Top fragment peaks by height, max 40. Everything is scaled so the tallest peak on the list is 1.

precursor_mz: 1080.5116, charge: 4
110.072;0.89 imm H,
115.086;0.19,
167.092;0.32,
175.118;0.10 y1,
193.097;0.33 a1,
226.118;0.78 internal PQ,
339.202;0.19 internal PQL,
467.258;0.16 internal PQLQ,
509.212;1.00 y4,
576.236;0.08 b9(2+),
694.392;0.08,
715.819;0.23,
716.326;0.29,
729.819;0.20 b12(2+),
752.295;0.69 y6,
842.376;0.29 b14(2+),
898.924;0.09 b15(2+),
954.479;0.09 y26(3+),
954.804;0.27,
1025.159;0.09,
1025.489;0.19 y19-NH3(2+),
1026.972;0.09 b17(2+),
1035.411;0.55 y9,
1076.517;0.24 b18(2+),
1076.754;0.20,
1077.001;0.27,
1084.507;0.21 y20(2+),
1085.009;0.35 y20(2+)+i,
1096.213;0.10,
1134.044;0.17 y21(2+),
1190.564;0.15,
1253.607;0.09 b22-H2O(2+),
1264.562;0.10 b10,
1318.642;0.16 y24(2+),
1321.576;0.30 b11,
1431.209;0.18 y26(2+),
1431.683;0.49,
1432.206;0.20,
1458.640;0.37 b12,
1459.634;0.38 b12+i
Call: [+57.0215]-YNSC[+57.0215]RPNMALGHPQLQQVTSPSRPSHAVIPADQDC[+57.0215]SSR (30%)
Observed mass: 4318.017 Da

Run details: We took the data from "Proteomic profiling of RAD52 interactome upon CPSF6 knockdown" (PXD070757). The sample derives from Homo sapiens. The study maps proteins that co-purify with FLAG-tagged RAD52 in HEK293T cells and asks how the interactome changes when CPSF6 is depleted by shRNA. RAD52-FLAG pulldowns from CPSF6-knockdown and control-shRNA cells are compared, with an empty-vector FLAG pulldown as background control. The sample: strain: HEK293T; material: cells; genotype: control shRNA; treatment: RAD52-FLAG bait; extract: anti-FLAG immunoprecipitation. The protease used was trypsin. MS2 spectra: HCD, acquired on Q Exactive.